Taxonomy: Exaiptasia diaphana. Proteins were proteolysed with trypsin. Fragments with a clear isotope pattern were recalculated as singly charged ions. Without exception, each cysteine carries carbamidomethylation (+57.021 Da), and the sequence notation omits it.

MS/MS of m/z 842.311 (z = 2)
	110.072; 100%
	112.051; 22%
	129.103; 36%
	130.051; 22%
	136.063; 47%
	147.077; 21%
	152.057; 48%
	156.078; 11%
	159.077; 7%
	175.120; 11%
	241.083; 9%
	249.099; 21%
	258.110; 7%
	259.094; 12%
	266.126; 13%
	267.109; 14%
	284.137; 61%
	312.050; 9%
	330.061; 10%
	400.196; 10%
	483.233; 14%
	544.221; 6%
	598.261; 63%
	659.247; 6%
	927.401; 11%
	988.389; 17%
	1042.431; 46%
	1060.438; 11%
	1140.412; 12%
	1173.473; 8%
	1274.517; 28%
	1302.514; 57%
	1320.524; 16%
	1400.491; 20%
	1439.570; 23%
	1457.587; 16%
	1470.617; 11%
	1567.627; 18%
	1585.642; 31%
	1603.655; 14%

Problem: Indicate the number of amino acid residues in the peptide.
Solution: Its length is 14 residues.

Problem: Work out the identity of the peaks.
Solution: 110.072 is H immonium, 130.051 is y1-NH3, 147.077 is y1, 159.077 is a2, 266.126 is y2-H2O, 267.109 is y2-NH3, 284.137 is y2, 400.196 is b4, 544.221 is y4, 598.261 is b6-H3PO4, 659.247 is y5, 927.401 is b9-H3PO4, 988.389 is y8, 1042.431 is b10-H3PO4, 1140.412 is b10, 1173.473 is b11-H3PO4, 1302.514 is b12-H3PO4, 1400.491 is b12, 1439.570 is b13-H3PO4, 1470.617 is y13-H3PO4

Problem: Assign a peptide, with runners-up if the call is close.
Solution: DAGRES(+79.97)PTMDMEHQ
Confidence: secure, 99%
Not ruled out: none in contention

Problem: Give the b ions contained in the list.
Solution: b4, b10 and b12.

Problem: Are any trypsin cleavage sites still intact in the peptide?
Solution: n = 1; after R4.

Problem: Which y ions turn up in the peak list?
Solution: y1, y2, y4, y5 and y8.

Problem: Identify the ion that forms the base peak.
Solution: The ion at m/z 110.072 is H immonium, corresponding to the immonium ion of histidine.